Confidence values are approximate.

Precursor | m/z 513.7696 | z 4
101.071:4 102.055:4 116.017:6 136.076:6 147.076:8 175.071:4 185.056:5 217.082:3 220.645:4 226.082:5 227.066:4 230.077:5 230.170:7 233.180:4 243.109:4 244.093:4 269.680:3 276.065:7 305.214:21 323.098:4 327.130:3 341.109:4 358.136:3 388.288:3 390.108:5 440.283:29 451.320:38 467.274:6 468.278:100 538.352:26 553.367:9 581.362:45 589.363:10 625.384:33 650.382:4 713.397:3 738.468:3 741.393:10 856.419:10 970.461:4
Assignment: [TMTpro]-YIC[Carbamidomethyl]DNQDTISSK[TMTpro] - 99%
PTMs: a TMTpro tag on the N-terminus, carbamidomethylation on C3 and a TMTpro tag on K12
Chemical formula: C75[13C]14H144N18[15N]4O30S
Calculated mass: 2051.0491 Da
Matched intensity: 84%
Protein's organism: Bos taurus
Precursor neutral mass: 2051.049 Da
Explained peaks: 101.07 immonium Q | 136.08 immonium Y | 147.08 internal SS-28 | 175.07 internal SS | 217.08 internal DT | 230.08 internal DN | 243.11 internal NQ | 244.09 internal QD | 269.68 y2^2 | 276.07 internal C[Carbamidomethyl]D | 305.21 whole tag | 358.14 internal DNQ | 390.11 internal C[Carbamidomethyl]DN | 440.28 a1 | 451.32 y1 | 468.28 b1 | 538.35 y2 | 553.37 a2 | 581.36 b2 | 625.38 y3 | 713.40 a3 | 738.47 y4 | 741.39 b3 | 856.42 b4 | 970.46 b5

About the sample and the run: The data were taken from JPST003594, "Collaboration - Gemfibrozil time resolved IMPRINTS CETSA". Species of origin: Homo sapiens. Sample details: strain: PC3; fraction: 8. enzyme=trypsin. The fragmentation method was HCD, and the measurements were made on Q Exactive.